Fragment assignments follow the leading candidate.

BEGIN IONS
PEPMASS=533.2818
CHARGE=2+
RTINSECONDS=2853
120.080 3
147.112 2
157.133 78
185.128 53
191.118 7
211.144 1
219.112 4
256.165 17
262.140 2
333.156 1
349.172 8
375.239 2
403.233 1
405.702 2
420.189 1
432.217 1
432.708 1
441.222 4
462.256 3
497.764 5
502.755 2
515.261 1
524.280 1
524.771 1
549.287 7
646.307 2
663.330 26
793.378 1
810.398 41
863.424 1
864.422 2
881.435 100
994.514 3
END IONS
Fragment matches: 147.11 y1 | 262.14 y2 | 349.17 y3 | 462.26 y4 | 549.29 y5 | 663.33 y6 | 810.40 y7 | 405.70 y7^2 | 881.44 y8 | 441.22 y8^2 | 994.51 y9 | 497.76 y9^2 | 185.13 b2 | 256.17 b3 | 403.23 b4 | 646.31 y6-NH3 | 793.38 y7-NH3 | 863.42 y8-H2O | 432.22 y8-H2O^2 | 432.71 y8-NH3^2 | 157.13 a2 | 375.24 a4 | 524.28 parent-H2O^2 | 524.77 parent-NH3^2 | 191.12 internal AF-CO | 219.11 internal AF | 333.16 internal AFN | 420.19 internal AFNS | 120.08 imm(F)
Possible peptides: {"ALAFNSISDK": "99%"}
Modifications: none
Explained intensity: 98%
Cleavages seen: 9 of 9
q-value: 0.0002
From protein: Elongator complex protein 1 (elp1, O59704)
Protein's organism: Schizosaccharomyces pombe
Residues the ladder does not order: none

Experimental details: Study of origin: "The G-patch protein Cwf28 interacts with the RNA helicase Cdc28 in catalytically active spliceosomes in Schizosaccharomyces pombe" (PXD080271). Derived from Schizosaccharomyces pombe. Recorded for this sample: strain: h- cwf28-TAP::KanMX4; genotype: Cwf28 C-terminally TAP-tagged; material: tandem affinity purification eluate from cells; treatment: bait: Cwf28-TAP; medium: YE + 5S, 32 °C; extract: tandem affinity purification, tryptic digest. The digest was prepared with trypsin. Recorded with HCD fragmentation (instrument: LTQ Orbitrap Elite).